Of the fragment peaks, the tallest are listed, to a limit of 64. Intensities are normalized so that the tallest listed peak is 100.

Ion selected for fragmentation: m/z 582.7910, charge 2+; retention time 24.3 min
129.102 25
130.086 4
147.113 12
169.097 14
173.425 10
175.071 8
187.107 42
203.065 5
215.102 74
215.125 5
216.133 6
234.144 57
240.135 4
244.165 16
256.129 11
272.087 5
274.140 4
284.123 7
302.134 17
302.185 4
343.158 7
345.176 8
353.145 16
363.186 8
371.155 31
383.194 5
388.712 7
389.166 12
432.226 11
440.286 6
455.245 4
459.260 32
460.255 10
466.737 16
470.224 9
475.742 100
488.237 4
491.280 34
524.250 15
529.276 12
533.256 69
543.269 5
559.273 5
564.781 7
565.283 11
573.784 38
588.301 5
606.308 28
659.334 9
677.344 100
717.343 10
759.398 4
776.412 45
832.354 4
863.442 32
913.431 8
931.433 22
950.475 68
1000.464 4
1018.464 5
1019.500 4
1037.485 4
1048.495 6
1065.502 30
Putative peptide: VDSSVADKESK
Confidence: 99%
Other candidates: none found
Molecular formula: C47H81N13O21; Calculated mass: 1163.5670 Da; Precursor error: +0.4 ppm; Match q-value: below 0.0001; Precursor neutral mass: 1163.567 Da
Annotated peaks:
129.102 25 y1-H2O+
130.086 4 y1-NH3+
147.113 12 y1+
169.097 14 unassigned
173.425 10 unassigned
175.071 8 int SS
187.107 42 a2+
203.065 5 int DS
215.102 74 b2+
215.125 5 unassigned
216.133 6 y2-H2O+
234.144 57 y2+
240.135 4 unassigned
244.165 16 unassigned
256.129 11 unassigned
272.087 5 unassigned
274.140 4 a3+
284.123 7 b3-H2O+
302.134 17 b3+
302.185 4 unassigned
343.158 7 unassigned
345.176 8 y3-H2O+
353.145 16 unassigned
363.186 8 y3+
371.155 31 b4-H2O+
383.194 5 unassigned
388.712 7 y7++
389.166 12 b4+
432.226 11 y8++
440.286 6 unassigned
455.245 4 unassigned
459.260 32 unassigned
460.255 10 unassigned
466.737 16 y9-H2O++
470.224 9 b5-H2O+
475.742 100 y9++
488.237 4 b5+
491.280 34 y4+
524.250 15 y10-H2O++
529.276 12 unassigned
533.256 69 y10++
543.269 5 unassigned
559.273 5 b6+
564.781 7 unassigned
565.283 11 unassigned
573.784 38 prec-H2O++
588.301 5 y5-H2O+
606.308 28 y5+
659.334 9 y6-H2O+
677.344 100 y6+
717.343 10 unassigned
759.398 4 unassigned
776.412 45 y7+
832.354 4 unassigned
863.442 32 y8+
913.431 8 b9-H2O+
931.433 22 b9+
950.475 68 y9+
1000.464 4 b10-H2O+
1018.464 5 b10+
1019.500 4 unassigned
1037.485 4 unassigned
1048.495 6 unassigned
1065.502 30 y10+

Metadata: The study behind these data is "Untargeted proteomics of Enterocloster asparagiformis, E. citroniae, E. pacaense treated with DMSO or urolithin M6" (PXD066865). The proteins were cleaved with trypsin. Spectrometer: Orbitrap Fusion.